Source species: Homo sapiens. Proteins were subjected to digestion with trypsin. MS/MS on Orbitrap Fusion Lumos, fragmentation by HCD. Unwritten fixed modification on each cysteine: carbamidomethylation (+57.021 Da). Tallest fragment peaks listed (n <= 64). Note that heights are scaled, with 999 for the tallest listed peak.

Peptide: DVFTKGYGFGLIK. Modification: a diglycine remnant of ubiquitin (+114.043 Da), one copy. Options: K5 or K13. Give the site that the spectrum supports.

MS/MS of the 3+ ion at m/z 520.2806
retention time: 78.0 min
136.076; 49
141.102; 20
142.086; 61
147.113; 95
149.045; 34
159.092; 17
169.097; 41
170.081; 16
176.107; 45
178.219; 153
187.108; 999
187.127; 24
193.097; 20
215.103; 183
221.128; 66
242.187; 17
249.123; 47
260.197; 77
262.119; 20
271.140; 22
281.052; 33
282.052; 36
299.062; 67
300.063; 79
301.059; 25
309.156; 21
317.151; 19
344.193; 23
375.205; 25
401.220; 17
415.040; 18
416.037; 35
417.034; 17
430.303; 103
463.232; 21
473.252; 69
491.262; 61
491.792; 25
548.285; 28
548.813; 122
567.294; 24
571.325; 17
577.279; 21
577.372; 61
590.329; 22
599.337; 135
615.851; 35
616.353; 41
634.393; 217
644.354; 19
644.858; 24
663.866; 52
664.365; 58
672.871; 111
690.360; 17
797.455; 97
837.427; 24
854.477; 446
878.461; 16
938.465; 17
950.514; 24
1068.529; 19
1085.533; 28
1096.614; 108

There is a fit between y4 at 430.303, y6 at 634.393 and y8 at 854.477 and K5, and none between y4 at 430.303, y6 at 634.393 and y8 at 854.477 and K13. The site is K5: DVFTK[+114.0429]GYGFGLIK.

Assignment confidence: 0.99
Explained peaks:
136.076,immonium Y
147.113,y1
187.108,a2
215.103,b2
221.128,FT-CO internal
242.187,y2-H2O
249.123,FT internal
260.197,y2
262.119,GFG internal
344.193,TK[+114.0429] internal
375.205,GFGL internal
430.303,y4
463.232,K[+114.0429]GY internal
473.252,FTK[+114.0429]-H2O internal
491.262,FTK[+114.0429] internal
548.285,FTK[+114.0429]G internal
548.813,y9++
577.372,y5
590.329,y10-H2O++
599.337,y10++
634.393,y6
663.866,y11-H2O++
664.365,y11-H2O++ isotope
672.871,y11++
797.455,y7
854.477,y8
1096.614,y9